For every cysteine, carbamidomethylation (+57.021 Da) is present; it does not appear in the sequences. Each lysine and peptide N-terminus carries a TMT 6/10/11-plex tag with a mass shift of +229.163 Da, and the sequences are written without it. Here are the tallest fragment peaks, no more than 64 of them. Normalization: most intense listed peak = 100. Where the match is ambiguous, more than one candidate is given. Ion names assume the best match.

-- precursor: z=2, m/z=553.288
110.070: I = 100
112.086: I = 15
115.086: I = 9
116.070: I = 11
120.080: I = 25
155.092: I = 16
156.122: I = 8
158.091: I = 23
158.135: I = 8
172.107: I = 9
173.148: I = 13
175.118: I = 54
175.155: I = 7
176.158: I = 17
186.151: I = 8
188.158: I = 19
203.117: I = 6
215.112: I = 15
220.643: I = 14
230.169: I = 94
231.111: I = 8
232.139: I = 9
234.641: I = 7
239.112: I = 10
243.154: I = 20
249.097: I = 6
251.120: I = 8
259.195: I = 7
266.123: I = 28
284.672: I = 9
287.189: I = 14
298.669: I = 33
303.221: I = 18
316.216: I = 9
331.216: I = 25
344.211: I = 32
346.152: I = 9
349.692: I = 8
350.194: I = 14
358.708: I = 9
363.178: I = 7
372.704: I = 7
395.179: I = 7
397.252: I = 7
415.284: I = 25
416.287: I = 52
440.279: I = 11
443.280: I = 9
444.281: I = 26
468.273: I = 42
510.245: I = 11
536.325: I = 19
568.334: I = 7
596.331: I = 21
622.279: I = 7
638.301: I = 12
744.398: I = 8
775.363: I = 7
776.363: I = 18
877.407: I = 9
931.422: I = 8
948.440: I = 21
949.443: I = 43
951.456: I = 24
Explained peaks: 175.12 is y1, 232.14 is y2, 363.18 is y3, 510.25 is y4, 638.30 is y5, 775.36 is y6, 331.22 is b1, 468.27 is b2, 596.33 is b3, 158.09 is y1-NH3, 215.11 is y2-NH3, 346.15 is y3-NH3, 303.22 is a1, 440.28 is a2, 568.33 is a3, 110.07 is H immonium, 112.09 is R-NH3 immonium, 120.08 is F immonium, 230.17 is tag ion
Top hit: THQFMGR
Posterior probability: 0.99
Modifications: only the fixed ones
Elemental formula: C45[13C]4H77N14[15N]O12S
Calculated mass: 1104.5701 Da
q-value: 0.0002
Order taken from the database: none

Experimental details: Proteolytic enzyme: trypsin. These are HCD spectra.